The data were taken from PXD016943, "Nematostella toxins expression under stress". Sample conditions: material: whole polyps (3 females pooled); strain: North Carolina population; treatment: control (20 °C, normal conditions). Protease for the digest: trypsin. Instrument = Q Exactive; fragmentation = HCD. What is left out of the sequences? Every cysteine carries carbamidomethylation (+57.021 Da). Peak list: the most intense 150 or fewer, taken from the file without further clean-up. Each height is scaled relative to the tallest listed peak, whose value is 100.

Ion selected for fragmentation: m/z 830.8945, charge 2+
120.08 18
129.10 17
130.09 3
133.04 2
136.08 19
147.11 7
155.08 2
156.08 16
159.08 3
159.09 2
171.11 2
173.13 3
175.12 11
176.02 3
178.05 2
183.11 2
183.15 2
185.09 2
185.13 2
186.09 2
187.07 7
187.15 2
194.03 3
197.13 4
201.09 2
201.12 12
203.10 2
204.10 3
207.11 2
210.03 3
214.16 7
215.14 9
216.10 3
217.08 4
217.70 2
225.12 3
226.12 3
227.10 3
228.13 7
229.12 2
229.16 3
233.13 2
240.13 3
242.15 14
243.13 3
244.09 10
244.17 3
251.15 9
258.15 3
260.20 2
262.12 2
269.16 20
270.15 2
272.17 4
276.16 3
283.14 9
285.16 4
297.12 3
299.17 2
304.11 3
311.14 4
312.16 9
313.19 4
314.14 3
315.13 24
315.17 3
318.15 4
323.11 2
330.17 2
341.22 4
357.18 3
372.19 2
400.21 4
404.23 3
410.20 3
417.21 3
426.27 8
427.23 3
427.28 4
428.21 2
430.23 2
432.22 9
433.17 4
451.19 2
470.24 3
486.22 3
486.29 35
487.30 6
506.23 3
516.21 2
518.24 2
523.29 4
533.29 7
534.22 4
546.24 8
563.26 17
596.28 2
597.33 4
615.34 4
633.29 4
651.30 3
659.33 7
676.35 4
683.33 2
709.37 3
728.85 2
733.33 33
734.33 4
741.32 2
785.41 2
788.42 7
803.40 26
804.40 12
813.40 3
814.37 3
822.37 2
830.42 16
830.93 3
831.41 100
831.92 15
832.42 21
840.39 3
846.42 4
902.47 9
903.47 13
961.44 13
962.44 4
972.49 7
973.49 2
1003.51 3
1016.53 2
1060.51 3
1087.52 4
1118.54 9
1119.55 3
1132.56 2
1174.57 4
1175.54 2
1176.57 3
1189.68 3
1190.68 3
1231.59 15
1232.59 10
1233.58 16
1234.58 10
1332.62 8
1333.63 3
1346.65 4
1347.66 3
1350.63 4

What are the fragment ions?
ion	m/z
y1 +K	147.11
y2 +E	276.16
y4 +PL	486.29
y5 +E	615.34
y7 +GM	803.40
y8 +V	902.47
y9 +T	1003.51
y10 +D	1118.54
y11 +D	1233.58
y12 +L	1346.65
b2 +AD	187.07
b3 +Q	315.13
b4 +L	428.21
y1-H2O	129.10
y1-NH3	130.09
y2-H2O	258.15
y5-H2O	597.33
y13-H2O++	728.85
b3-H2O	297.12
b4-H2O	410.20
a2	159.08
prec-NH3++	822.37
internal DQL	357.18
y4 M+1	487.30
y7 M+1	804.40
y11 M+1	1234.58
y12 M+1	1347.66

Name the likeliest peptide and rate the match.
ADQLDDTVGMEPLEK [secure]